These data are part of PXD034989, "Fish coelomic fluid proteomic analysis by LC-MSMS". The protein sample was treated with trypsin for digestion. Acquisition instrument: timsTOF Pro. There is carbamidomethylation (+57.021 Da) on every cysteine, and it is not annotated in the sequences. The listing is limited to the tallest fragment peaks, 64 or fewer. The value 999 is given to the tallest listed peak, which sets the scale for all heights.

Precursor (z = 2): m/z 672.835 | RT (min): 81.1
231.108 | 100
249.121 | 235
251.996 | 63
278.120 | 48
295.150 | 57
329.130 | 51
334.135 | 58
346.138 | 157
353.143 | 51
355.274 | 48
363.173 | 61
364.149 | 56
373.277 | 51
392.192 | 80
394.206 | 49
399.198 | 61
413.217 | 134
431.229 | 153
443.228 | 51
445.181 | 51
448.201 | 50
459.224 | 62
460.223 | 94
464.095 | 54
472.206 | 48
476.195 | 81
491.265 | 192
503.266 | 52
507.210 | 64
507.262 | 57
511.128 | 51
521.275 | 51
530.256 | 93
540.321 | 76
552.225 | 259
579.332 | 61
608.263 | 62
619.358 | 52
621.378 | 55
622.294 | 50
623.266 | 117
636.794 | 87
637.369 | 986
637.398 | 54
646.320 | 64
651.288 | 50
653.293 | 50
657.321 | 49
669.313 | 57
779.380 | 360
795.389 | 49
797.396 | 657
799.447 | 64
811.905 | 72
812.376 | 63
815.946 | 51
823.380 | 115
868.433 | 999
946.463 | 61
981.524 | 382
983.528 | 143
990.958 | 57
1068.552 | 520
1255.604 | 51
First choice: EFSLACPFFVK (very strong)
Molecular formula: C65H93N13O16S
Matched intensity: 58%
Bonds covered: 6 of 10
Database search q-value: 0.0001
Interpreted peaks: a2 (249.121) | b3-H2O (346.138) | b3 (364.149) | y6^2 (399.198) | b4-H2O (459.224) | int(ACPF) (476.195) | y8^2 (491.265) | b5-H2O (530.256) | y4 (540.321) | int(CPFF) (552.225) | y5 (637.369) | y6 (797.396) | y7 (868.433) | y8 (981.524) | y9 (1068.552)